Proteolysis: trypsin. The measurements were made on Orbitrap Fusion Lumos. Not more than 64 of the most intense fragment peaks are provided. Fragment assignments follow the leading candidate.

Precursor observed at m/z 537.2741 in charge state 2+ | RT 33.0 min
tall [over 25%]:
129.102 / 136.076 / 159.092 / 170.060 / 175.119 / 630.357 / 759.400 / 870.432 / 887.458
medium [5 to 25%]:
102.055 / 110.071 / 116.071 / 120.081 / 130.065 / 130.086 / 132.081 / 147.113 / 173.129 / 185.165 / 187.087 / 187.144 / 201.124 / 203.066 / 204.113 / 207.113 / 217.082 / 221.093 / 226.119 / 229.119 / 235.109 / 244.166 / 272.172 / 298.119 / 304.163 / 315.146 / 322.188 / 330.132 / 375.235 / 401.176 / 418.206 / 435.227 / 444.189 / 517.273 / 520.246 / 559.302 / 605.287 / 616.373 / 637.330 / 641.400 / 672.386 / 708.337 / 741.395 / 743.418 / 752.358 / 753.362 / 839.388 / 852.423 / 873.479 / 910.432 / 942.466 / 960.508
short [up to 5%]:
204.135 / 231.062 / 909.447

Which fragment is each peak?
| m/z | ion |
|---|---|
| 102.06 | imm. E |
| 159.09 | imm. W |
| 175.12 | y1 |
| 298.12 | b2-NH3 |
| 304.16 | y2 |
| 315.15 | b2 |
| 401.18 | y3-NH3 |
| 418.21 | y3 |
| 435.23 | y7-H2O^2 |
| 444.19 | b3 |
| 517.27 | y4 |
| 630.36 | y5 |
| 741.40 | y6-H2O |
| 753.36 | b6-NH3 |
| 759.40 | y6 |
| 870.43 | y7-NH3 |
| 887.46 | y7 |

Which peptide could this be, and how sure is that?
WQELVNER - very high, 99%

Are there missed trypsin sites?
No missed cleavages.